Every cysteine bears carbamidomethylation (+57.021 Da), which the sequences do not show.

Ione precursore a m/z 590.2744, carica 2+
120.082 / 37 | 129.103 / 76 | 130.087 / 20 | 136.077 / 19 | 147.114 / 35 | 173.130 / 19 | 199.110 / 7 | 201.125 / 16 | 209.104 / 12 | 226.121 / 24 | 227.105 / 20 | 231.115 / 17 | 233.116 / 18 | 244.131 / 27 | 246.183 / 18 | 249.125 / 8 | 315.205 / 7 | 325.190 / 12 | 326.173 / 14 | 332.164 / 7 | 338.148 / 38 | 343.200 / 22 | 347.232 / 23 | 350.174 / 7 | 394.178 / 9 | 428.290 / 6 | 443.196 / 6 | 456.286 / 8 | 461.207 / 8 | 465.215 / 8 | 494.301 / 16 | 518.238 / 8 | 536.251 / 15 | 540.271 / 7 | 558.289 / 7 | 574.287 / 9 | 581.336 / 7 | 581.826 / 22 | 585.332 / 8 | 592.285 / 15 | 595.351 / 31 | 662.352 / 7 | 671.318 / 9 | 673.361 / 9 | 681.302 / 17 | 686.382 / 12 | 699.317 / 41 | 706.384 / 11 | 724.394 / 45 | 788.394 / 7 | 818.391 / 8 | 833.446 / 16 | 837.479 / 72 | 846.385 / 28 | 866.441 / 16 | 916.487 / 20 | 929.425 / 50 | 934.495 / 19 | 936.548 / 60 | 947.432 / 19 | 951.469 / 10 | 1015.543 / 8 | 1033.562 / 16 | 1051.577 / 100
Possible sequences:
1) AHEPTYFTVD: secure, 99%
Modifications: none
Precursor error: +8.3 ppm
Bonds covered: 6 of 9
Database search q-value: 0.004
Protein match: Filamin-A (FLNA, P21333)
Protein positions: 786-795
Species: Homo sapiens
Neutral mass: 1178.534 Da
Cleavage: one end was not made by the enzyme
Order not shown by the fragments: A1-H2, P4-T5, V9-D10
Peak identities:
  233.116 y2
  209.104 b2
  338.148 b3
  536.251 b5
  699.317 b6
  846.385 b7
  947.432 b8
  518.238 b5-H2O
  681.302 b6-H2O
  929.425 b8-H2O
  465.215 b8-H2O++
  671.318 a6
  818.391 a7
  120.082 Imm-F
  136.077 Imm-Y

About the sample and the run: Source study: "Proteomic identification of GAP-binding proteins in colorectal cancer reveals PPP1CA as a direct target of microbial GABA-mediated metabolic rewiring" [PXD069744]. The analysed material came from Homo sapiens. Sample conditions: strain: RKO; material: cell lysate; health: colorectal cancer; treatment: vehicle (DMSO). Peptides were produced with trypsin as the protease. Fragmentation was carried out by HCD, with Orbitrap Fusion Lumos as the instrument.